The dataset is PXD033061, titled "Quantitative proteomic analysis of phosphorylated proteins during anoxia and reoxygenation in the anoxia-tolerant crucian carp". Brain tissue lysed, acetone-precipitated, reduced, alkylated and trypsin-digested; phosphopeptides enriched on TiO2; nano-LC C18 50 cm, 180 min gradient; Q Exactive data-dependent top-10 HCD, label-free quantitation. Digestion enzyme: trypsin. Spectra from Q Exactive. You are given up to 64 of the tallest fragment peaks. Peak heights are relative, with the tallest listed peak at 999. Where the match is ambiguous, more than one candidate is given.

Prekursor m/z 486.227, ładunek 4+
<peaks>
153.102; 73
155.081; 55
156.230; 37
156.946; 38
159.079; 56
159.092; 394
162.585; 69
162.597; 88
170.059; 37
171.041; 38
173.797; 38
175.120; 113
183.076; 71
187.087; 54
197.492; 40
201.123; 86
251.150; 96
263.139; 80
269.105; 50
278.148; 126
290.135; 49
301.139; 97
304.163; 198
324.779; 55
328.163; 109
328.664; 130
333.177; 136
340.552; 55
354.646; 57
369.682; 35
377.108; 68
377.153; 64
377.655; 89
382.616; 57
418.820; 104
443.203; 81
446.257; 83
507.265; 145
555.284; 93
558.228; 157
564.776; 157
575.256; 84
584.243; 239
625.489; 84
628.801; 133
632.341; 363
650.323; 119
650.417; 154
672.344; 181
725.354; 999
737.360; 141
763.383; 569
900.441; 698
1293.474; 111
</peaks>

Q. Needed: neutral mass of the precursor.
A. Applying (m/z − 1.00728) × 4 yields 1940.879 Da.

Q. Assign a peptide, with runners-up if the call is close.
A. DNRGDQGADLHMWIGEK [near certain, 99%]

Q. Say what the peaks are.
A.
  333.177 y3
  446.257 y4
  632.341 y5
  763.383 y6
  900.441 y7
  507.265 y8^2+
  564.776 y9^2+
  628.801 y11^2+
  443.203 b4
  558.228 b5
  159.092 imm(W)

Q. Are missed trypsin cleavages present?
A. Missed after R3; count 1.

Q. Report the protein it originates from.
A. Macrophage-capping protein (LOC113111857, A0A6P6QH96, Carassius auratus), residues 51 to 67.